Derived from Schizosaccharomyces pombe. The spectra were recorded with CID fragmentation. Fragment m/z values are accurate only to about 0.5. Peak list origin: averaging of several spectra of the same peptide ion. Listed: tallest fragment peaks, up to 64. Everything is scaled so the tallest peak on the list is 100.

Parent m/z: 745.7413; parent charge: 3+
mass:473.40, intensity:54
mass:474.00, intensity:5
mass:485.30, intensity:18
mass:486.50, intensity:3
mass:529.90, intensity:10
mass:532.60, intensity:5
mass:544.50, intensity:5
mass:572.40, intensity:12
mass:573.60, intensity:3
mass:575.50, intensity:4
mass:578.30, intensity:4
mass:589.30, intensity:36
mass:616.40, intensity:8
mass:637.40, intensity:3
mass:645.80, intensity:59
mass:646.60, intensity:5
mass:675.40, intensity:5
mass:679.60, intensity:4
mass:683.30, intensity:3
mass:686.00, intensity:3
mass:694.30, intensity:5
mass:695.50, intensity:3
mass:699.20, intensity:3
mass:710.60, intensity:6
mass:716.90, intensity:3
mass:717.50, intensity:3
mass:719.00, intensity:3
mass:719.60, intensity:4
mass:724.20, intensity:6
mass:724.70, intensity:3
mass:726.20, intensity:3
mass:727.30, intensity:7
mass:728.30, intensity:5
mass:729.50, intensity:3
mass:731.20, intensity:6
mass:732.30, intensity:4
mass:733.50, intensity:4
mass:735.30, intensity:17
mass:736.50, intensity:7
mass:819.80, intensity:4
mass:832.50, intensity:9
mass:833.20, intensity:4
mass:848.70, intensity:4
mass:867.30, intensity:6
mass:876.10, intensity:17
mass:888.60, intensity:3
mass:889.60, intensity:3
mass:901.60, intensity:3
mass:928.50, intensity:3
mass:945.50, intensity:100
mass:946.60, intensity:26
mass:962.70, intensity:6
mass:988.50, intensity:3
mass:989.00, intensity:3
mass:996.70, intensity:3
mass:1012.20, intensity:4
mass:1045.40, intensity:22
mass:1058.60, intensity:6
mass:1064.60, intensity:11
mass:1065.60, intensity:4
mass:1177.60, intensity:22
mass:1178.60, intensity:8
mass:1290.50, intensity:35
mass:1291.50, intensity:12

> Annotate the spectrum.
945.50 is y8 | 645.80 is b12(2+) | 473.40 is y8(2+) | 589.30 is b11(2+) | 1290.50 is b12 | 946.60 is y8 13C | 1177.60 is b11 | 1045.40 is b19(2+) | 485.30 is y4 | 735.30 is y6 | 876.10 is b16(2+) | 1291.50 is b12 13C | 572.40 is y5 | 1064.60 is b10 | 529.90 is y9(2+) | 832.50 is b15(2+) | 616.40 is b6 | 1178.60 is b11 13C | 1058.60 is y9 | 1065.60 is b10 13C | 888.60 is y16(2+) | 573.60 is y5 13C

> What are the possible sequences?
NVVM(+15.99)GVGVEYLLPIYSPQIK
Conf.: 0.99
Runners-up: -